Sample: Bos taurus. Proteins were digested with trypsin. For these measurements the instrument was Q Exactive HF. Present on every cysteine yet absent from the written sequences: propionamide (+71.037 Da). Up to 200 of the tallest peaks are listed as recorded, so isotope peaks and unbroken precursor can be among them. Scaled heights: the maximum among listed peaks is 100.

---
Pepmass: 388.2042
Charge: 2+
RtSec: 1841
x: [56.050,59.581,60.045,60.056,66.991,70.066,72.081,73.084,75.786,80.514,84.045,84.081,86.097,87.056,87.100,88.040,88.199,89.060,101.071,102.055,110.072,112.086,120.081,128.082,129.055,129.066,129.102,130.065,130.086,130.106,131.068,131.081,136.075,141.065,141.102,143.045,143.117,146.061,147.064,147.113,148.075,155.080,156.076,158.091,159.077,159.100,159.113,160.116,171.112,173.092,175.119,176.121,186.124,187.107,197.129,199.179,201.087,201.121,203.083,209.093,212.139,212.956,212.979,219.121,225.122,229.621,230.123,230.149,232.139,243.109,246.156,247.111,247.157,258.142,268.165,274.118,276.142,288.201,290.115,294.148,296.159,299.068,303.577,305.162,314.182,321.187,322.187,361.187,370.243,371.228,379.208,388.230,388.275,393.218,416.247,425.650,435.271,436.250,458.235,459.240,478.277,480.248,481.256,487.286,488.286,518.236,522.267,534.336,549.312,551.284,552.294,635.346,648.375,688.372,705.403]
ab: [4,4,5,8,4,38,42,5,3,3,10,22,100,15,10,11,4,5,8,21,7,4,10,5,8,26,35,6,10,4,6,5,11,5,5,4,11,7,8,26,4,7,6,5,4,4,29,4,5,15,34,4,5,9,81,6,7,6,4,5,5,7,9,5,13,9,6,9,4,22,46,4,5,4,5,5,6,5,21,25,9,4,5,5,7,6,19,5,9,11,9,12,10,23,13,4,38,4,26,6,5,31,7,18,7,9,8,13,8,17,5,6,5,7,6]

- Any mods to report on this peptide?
  Yes, record cyclisation to pyroglutamate on the N-terminus and oxidation on M6.

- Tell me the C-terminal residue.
  Residue: lysine (K).

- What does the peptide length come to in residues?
  7 residues in total.

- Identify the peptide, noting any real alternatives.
  [Gln->pyro-Glu]-QIASVM[Oxidation]K
Confidence: fairly confident

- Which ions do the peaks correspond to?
  - 86.097: L/I immonium
- 197.129: a2+
- 72.081: V immonium
- 129.102: y1-H2O+
- 480.248: y4+
- 147.113: y1+
- 294.148: y2+
- 393.218: y3+
- 84.081: K-NH3 immonium
- 487.286: y5-CH4SO+
- 551.284: y5+
- 416.247: y4-CH4SO+
- 225.122: b2+
- 371.228: internal-IASV
- 84.045: a1+
- 130.086: y1-NH3+
- 87.100: L/I immonium 13C
- 230.149: y2-CH4SO+
- 296.159: b3+
- 101.071: Q immonium
- 481.256: y4+ 13C
- 488.286: y5-CH4SO+ 13C
- 276.142: y5++
- 60.045: S immonium
- 268.165: a3+
- 73.084: V immonium 13C
- 258.142: internal-ASV
- 130.106: y1-H2O+ 13C
Looks chimeric with: AGNVIFR [z=2] - b2+ 129.066, y1+ 175.119, b3+ 243.109, y2+ 322.187, y3+ 435.271, y4+ 534.336, y6+ 705.403